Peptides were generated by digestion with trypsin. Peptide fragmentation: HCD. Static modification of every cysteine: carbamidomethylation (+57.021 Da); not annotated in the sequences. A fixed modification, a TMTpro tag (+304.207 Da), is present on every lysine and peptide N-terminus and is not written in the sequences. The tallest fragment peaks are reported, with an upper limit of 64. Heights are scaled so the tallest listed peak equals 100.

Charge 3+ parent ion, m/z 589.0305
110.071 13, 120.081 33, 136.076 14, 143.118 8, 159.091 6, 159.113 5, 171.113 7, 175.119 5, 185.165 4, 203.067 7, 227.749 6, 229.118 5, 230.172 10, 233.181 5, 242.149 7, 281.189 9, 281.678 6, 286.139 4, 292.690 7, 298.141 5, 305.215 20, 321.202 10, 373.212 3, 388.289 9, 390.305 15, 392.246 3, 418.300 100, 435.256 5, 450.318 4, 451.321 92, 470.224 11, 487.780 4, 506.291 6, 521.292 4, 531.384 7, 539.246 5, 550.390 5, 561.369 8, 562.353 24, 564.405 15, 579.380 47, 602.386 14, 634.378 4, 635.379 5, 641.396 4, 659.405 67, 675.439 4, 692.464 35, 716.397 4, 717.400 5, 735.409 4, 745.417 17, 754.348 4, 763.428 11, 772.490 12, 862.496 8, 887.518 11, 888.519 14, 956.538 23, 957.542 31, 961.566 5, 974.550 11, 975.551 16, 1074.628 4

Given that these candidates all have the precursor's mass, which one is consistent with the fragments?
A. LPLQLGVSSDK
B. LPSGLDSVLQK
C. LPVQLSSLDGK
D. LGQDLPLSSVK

Option B: LPSGLDSVLQK. b and y ion matches: 2 for A, 9 for B, 2 for C and 3 for D.

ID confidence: confident, 99%
Fragment ions: b1 (418.300), y1 (451.321), b4 (659.405), y2 (579.380), y3 (692.464), y2-NH3 (562.353), b7-H2O (956.538), cleaved tag (305.215), a1 (390.305), b3 (602.386), b5 (772.490), b6 (887.518), int. PSGLD (470.224), b7 (974.550), int. GL-CO (143.118), y2-H2O (561.369), int. GL (171.113), int. LQ (242.149), int. DS (203.067), y2-NH3^2+ (281.678), int. LD (229.118), b4-H2O (641.396), int. GLD (286.139), y3-NH3 (675.439)